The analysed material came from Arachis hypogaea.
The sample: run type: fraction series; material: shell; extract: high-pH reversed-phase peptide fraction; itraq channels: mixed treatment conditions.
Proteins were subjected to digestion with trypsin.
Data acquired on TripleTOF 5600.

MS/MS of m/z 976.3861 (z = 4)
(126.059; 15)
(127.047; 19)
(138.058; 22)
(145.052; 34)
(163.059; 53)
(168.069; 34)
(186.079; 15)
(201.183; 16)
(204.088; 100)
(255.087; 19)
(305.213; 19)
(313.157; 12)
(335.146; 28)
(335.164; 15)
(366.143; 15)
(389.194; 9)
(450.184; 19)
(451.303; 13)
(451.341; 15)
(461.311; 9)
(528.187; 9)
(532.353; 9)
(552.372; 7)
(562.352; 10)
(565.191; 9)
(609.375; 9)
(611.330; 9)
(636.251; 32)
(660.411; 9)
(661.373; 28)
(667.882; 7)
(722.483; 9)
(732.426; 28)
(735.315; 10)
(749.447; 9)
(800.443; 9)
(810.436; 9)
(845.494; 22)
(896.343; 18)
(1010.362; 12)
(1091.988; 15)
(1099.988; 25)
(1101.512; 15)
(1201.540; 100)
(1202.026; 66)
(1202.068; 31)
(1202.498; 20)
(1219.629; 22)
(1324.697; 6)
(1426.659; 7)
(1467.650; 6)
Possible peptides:
1. [+304.2054]-GVAEALNETDC[+57.0215]VADDC[+57.0215]R carrying about 1703 Da of N-glycan of unsettled composition, taking the precursor as the M+1 isotope peak (90%)
Annotated peaks: 168.07 ox HexNAc-2H2O, 186.08 ox HexNAc-H2O, 204.09 ox HexNAc, 305.21 cleaved tag, 335.15 y2, 366.14 ox HexHexNAc, 450.18 y3, 461.31 b2, 528.19 ox Hex2HexNAc, 636.25 y5, 661.37 b4, 732.43 b5, 735.32 y6, 845.49 b6, 1010.36 y8, 1099.99 Y0^2+, 1201.54 Y1^2+